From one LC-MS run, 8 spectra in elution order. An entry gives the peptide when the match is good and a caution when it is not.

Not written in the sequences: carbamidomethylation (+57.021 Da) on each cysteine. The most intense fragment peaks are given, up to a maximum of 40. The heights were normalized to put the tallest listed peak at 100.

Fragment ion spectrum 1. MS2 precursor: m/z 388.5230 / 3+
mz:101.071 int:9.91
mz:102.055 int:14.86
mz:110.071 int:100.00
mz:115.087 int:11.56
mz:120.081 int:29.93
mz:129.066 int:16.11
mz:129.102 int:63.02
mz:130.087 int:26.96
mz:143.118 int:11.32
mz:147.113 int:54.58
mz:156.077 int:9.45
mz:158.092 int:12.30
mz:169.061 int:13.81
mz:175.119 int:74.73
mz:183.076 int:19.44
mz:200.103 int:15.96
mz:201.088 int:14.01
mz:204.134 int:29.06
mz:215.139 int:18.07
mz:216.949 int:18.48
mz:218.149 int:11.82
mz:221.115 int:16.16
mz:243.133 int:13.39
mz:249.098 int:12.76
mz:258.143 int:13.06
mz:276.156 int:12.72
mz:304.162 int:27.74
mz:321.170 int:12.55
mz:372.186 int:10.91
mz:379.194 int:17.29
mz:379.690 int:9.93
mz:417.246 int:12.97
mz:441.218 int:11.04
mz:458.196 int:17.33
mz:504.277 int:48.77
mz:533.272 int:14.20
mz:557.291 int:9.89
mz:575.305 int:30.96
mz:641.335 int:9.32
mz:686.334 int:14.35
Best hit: GQHQ(+0.98)AHSLER
Confidence in the match: likely, 75%
Alternatives: GQ(+0.98)HQAHSLER (long shot, 25%)
Same sequence; the site is what is uncertain.
Protein's organism: Homo sapiens
Observed mass: 1162.547 Da
Peak assignments, taking the likeliest candidate: immonium H (110.071), y1 (175.119), y4 (504.277), y2 (304.162), immonium E (102.055), b2-NH3 (169.061), y3 (417.246), y5 2+ (321.170), a2 (158.092), immonium Q (101.071), y5 (641.335)

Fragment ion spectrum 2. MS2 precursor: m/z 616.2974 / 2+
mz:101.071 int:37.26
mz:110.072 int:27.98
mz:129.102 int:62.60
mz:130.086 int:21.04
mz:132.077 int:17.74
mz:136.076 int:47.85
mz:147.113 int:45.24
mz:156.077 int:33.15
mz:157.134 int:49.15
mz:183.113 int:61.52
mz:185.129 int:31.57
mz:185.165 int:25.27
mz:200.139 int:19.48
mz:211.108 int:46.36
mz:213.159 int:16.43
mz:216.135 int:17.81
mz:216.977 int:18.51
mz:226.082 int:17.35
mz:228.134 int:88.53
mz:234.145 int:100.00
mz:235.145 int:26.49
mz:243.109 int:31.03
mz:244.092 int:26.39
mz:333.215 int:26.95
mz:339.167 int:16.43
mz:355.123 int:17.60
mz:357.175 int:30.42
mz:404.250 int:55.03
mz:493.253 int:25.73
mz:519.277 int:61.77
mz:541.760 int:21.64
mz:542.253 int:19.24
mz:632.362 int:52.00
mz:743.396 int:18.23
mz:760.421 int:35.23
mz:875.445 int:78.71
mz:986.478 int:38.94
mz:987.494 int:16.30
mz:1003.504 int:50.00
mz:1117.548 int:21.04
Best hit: none found
Observed mass: 1230.580 Da

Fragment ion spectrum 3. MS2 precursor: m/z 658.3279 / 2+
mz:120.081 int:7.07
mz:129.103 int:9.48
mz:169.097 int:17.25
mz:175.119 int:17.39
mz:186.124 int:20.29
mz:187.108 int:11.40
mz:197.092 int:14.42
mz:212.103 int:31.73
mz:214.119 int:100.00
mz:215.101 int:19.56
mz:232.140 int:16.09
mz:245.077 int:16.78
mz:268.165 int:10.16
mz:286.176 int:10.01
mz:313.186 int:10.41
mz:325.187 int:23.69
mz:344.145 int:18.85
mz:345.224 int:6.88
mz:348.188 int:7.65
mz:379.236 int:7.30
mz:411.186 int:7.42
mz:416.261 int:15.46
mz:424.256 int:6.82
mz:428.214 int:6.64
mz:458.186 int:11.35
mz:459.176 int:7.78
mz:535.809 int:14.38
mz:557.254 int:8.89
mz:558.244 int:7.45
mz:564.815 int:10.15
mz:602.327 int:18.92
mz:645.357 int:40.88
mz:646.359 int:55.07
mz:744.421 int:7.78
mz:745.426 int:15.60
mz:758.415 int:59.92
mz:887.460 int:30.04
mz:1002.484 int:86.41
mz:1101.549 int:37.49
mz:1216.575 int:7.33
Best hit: VNVDEVGGEALGR as its M+1 isotope
Confidence in the match: likely, 75%
Alternatives: VN(+0.98)VDEVGGEALGR (long shot, 10%)
A deamidated peptide is hard to tell from a heavier isotope of the unmodified one.
Protein's organism: Homo sapiens
Observed mass: 1314.641 Da (M+1 peak)
Peak assignments, taking the likeliest candidate: b2 (214.119), y10 (1002.484), y8 (758.415), y11 (1101.549), y9 (887.460), a2 (186.124), VD internal (215.101), y6 (602.327), VDE internal (344.145), y1 (175.119), DE internal (245.077), y2 (232.140), y4 (416.261), b2-NH3 (197.092), VD-CO internal (187.108), NVDE internal (458.186), b3 (313.186), b5 (557.254), b4-NH3 (411.186), y3 (345.224), b4 (428.214)

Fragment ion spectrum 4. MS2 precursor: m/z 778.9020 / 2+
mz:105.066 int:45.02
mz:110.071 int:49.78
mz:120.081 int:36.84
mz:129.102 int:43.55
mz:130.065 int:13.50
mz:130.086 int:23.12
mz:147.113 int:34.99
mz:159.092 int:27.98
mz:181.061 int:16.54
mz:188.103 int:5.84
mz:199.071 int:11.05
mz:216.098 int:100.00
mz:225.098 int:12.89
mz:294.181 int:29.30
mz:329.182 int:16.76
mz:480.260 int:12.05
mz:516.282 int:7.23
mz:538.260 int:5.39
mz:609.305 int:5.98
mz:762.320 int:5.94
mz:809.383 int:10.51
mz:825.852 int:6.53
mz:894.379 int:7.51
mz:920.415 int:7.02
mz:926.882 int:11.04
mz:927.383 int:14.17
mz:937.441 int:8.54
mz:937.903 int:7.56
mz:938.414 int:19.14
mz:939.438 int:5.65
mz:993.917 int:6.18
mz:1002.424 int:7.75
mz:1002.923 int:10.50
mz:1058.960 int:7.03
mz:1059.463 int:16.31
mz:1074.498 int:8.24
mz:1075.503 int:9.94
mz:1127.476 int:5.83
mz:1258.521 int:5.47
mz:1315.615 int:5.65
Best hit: KLTFDTTFSPNTGK
Confidence in the match: toss-up, 60%
Alternatives: none of these (toss-up, 40%)
Observed mass: 1555.789 Da
Peak assignments: y1-H2O (129.102), immonium F (120.081), y1 (147.113), y1-NH3 (130.086), y5 (516.282), y12 (1315.615)

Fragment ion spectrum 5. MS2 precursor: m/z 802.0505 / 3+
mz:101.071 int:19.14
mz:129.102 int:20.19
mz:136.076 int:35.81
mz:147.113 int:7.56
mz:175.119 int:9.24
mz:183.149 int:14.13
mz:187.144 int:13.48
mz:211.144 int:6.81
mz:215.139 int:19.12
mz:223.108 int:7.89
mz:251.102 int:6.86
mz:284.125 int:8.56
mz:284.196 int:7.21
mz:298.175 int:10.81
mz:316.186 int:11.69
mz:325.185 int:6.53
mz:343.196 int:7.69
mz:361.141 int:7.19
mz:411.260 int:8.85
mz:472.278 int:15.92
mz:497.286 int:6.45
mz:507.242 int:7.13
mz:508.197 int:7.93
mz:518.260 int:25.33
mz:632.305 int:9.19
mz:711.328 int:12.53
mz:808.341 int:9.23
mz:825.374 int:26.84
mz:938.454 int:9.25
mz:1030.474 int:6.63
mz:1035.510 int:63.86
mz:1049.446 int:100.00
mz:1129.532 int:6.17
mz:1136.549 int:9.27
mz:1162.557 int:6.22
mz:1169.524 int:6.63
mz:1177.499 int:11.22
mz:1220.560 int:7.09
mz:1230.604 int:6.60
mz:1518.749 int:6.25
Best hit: YSQEYSKPADVTPLNGFSEGSK
Confidence in the match: near certain, 99%
Formula: C106H158N26O38
Cleavages seen: 11 of 21
Protein's organism: Homo sapiens
Observed mass: 2403.130 Da
Termini: one end was not made by the enzyme
Order not shown by the fragments: Y1-S2, Q3-E4, Y5-K7, P8-D10, G16-F17, S18-S21
Peak assignments: y10 (1035.510), immonium Y (136.076), y8 (825.374), y10 2+ (518.260), y1-H2O (129.102), immonium Q (101.071), PL-CO internal (183.149), y7 (711.328), VTP internal (298.175), y11 (1136.549), y9 (938.454), y8-NH3 (808.341), VTPL internal (411.260), PAD internal (284.125), b4 (508.197), a2 (223.108), y1 (147.113), y5 (507.242), b2 (251.102), PL internal (211.144), b10 (1169.524), PLN internal (325.185), y15 (1518.749), b21 2+ (1129.532)

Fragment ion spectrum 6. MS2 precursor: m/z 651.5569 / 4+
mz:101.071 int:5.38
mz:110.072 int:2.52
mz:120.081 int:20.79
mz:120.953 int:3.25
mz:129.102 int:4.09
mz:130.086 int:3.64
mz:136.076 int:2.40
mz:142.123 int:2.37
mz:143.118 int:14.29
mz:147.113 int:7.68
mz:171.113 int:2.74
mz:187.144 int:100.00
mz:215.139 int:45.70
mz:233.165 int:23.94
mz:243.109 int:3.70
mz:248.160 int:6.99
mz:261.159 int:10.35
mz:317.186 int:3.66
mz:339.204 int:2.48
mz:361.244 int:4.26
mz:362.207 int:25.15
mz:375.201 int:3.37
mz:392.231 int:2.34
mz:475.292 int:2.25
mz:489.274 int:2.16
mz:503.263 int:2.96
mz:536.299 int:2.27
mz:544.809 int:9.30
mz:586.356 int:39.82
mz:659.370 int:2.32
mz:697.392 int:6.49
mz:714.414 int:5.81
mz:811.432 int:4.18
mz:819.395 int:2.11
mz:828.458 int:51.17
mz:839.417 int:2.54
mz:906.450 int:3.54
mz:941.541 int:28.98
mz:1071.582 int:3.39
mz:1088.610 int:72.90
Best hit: no reliable match
Observed mass: 2602.198 Da

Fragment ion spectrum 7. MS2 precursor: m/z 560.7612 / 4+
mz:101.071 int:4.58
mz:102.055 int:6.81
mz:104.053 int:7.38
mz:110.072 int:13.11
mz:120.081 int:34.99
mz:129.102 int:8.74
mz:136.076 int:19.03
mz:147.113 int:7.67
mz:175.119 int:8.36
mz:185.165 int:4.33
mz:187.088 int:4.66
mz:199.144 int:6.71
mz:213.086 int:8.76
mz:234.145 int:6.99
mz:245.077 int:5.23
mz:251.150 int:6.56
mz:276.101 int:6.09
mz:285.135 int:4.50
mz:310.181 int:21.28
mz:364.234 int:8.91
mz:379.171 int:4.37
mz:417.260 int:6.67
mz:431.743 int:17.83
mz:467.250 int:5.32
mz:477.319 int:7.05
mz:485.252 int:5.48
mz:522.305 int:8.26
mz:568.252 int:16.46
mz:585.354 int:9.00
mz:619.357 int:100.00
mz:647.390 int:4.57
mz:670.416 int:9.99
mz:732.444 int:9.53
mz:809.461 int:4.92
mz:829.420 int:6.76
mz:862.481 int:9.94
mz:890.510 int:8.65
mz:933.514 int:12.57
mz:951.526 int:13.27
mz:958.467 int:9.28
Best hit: LRFPAEDEFPDLSAHNNHM
Confidence in the match: likely, 80%
Alternatives: none of these (long shot, 20%)
Observed mass: 2239.016 Da
Peak assignments: immonium F (120.081), y10 2+ (568.252), immonium H (110.072), b8 (958.467), b5 (585.354), immonium M (104.053), immonium E (102.055), b7 (829.420), b3 (417.260), y10 3+ (379.171)

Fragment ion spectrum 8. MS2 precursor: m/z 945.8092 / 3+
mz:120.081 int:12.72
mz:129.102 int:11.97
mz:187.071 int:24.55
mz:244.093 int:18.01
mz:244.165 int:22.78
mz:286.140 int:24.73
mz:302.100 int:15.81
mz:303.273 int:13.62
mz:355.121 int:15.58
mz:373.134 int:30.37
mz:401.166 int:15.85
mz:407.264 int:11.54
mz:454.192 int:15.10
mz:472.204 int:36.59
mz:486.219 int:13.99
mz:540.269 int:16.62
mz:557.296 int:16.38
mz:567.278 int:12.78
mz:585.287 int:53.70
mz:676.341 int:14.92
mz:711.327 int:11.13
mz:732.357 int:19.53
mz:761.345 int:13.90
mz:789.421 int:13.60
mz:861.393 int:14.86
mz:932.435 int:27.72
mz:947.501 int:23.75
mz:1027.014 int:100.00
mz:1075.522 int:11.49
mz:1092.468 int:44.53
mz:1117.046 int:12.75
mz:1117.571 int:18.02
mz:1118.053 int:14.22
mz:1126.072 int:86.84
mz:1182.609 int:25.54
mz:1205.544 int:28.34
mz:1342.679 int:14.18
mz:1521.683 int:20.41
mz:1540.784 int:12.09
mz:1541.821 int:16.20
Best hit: AN(+0.98)GEVLPTPGQETPTPIHDLSASDFLK
Confidence in the match: very likely, 85%
Alternatives: none of these (long shot, 15%)
Formula: C125H195N31O44
Cleavages seen: 8 of 26
Protein's organism: Homo sapiens
Observed mass: 2834.406 Da
Order not shown by the fragments: A1-N2, P7-T8, P9-T13, P14-D24, F25-K27
Peak assignments: y19 2+ (1027.014), y21 2+ (1126.072), b6 (585.287), b5 (472.204), b4 (373.134), y22 2+ (1182.609), GEV internal (286.140), b2 (187.071), b3 (244.093), a6 (557.296), N(+0.98)GEV internal (401.166), N(+0.98)GE internal (302.100), b4-H2O (355.121), b5-H2O (454.192), b6-H2O (567.278), y21-H2O 2+ (1117.046), immonium F (120.081), y14 (1540.784), y1-H2O (129.102), y3 (407.264)

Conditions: The sample analysed here came from Homo sapiens. Enzyme used for proteolysis: trypsin. Fragment spectra were generated by HCD and measured on Q Exactive HF.